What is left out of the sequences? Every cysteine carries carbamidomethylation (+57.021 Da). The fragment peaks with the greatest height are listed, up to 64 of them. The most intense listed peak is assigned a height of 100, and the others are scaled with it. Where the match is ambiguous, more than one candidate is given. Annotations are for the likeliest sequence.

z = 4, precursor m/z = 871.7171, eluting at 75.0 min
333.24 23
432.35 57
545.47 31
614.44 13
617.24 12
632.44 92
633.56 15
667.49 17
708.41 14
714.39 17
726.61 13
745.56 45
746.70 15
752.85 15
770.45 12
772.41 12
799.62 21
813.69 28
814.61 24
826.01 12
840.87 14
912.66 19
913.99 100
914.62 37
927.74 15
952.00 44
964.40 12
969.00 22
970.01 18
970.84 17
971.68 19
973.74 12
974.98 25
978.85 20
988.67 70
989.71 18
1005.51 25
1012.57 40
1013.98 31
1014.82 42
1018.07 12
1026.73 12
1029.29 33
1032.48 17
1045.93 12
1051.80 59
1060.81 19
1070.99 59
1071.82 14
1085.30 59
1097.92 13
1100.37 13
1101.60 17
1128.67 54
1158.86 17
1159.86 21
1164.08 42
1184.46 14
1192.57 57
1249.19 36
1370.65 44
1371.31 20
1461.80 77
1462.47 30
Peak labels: 333.24 -> y3; 432.35 -> y4; 545.47 -> y5; 614.44 -> y6-H2O; 632.44 -> y6; 633.56 -> y6 M+1; 667.49 -> b6-H2O; 745.56 -> y7; 746.70 -> y7 M+1; 799.62 -> b7; 913.99 -> b16++; 978.85 -> b17++; 988.67 -> y9; 989.71 -> y9 M+1; 1013.98 -> b18++; 1032.48 -> y29+++; 1070.99 -> b19++; 1101.60 -> y10; 1158.86 -> y11; 1164.08 -> b21++; 1192.57 -> b22++; 1370.65 -> b25++
ID: EM(+15.99)LPVVNKPLIQYGVEEALDAGLNEISIVTGR
Posterior probability: 0.99
PTMs: oxidation on M2 | Theoretical neutral mass: 3482.8331 Da | Matched intensity: 45% | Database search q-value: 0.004 | Precursor neutral mass: 3482.839 Da

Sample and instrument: Cleaved with trypsin. The fragment scans are low resolution (about ±0.5 m/z).